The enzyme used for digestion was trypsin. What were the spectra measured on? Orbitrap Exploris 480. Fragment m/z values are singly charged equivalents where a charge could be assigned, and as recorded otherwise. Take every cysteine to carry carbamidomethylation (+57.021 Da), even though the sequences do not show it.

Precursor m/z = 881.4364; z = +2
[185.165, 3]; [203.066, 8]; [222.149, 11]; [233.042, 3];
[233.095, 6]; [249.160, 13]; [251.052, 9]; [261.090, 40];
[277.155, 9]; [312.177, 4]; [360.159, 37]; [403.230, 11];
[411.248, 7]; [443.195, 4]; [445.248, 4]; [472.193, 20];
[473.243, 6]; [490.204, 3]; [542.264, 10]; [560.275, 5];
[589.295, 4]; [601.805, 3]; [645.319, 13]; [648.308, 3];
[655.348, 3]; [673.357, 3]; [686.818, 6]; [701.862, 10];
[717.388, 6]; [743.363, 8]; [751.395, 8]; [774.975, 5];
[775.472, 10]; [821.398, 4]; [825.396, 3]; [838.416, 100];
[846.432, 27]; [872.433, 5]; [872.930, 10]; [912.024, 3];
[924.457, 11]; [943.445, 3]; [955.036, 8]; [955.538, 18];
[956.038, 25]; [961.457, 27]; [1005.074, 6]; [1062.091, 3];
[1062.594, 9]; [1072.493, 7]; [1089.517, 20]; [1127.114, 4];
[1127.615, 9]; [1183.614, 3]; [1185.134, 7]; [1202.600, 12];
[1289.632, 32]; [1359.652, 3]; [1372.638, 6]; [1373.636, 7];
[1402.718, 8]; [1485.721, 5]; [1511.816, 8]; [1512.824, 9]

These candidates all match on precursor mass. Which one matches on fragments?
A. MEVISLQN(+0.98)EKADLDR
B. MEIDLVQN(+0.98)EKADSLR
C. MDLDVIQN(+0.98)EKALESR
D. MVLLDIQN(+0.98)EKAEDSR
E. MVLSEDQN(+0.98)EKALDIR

The peptide is MEVISLQN(+0.98)EKADLDR (A). Matched ions (b and y): 19 for A, 2 for B, 3 for C, 0 for D and 5 for E.

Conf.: 0.99
Annotation: 233.095 = a2+, 261.090 = b2+, 360.159 = b3+, 403.230 = y3+, 445.248 = a4+, 473.243 = b4+, 542.264 = b5-H2O+, 560.275 = b5+, 589.295 = y5+, 601.805 = y10++, 645.319 = y11++, 655.348 = b6-H2O+, 673.357 = b6+, 701.862 = y12++, 717.388 = y6+, 751.395 = y13++, 846.432 = y7+, 872.433 = p-H2O++, 872.930 = p-NH3++, 943.445 = y8-H2O+, 961.457 = y8+, 1072.493 = y9-NH3+, 1089.517 = y9+, 1202.600 = y10+, 1289.632 = y11+, 1359.652 = b12+, 1402.718 = y12+